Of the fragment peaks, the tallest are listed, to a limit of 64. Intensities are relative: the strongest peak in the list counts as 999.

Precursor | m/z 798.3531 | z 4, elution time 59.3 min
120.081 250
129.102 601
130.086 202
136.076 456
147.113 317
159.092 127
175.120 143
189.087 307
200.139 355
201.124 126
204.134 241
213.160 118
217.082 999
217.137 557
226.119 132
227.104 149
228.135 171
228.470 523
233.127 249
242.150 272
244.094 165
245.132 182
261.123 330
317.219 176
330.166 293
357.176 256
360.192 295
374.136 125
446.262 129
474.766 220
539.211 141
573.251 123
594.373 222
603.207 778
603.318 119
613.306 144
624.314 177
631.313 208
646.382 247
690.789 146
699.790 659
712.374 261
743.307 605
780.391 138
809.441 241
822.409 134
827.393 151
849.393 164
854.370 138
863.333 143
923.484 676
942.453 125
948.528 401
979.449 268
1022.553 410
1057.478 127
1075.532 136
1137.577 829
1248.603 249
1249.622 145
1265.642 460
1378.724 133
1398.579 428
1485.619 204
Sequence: MLESGLPEM(+15.99)NDPYVLSPEDDDDHQKDGK
Conf.: 90%
Mods: oxidation on M9 | Monoisotopic mass: 3189.3754 Da | Mass error: +2.5 ppm | Species: Homo sapiens
Labelled peaks:
129.102,y1-H2O
130.086,y1-NH3
136.076,Y immonium
147.113,y1
204.134,y2
217.137,a2
245.132,b2
360.192,internal PYV
374.136,internal PEM(+15.99)
603.207,internal PEM(+15.99)ND
603.318,a6
613.306,b6-H2O
631.313,b6
690.789,y12-H2O++
699.790,y12++
712.374,y6
743.307,y13++
827.393,y7
849.393,y15++
979.449,y17++
1398.579,y12
1485.619,y13
Apparently also in the isolation window: SEIQDVNYSLEAVK, charge 2, m/z 797.90; its peaks: b2 217.082, y3 317.219, b3 330.166, y4 446.262, b5 573.251, y6 646.382, y7 809.441, y8 923.484, y9 1022.553, y10 1137.577, y11 1265.642, y12 1378.724

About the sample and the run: In terms of species, the sample is from Homo sapiens. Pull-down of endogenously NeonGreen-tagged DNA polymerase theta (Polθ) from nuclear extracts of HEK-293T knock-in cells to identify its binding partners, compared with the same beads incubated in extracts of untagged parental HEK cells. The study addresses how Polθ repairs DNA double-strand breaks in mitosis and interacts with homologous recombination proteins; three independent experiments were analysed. The sample: strain: HEK-293T; material: nuclear extract; extract: mNeonGreen-Trap immunoprecipitation. Proteins were digested with trypsin. Instrument: Orbitrap Exploris 480 (fragmentation by HCD).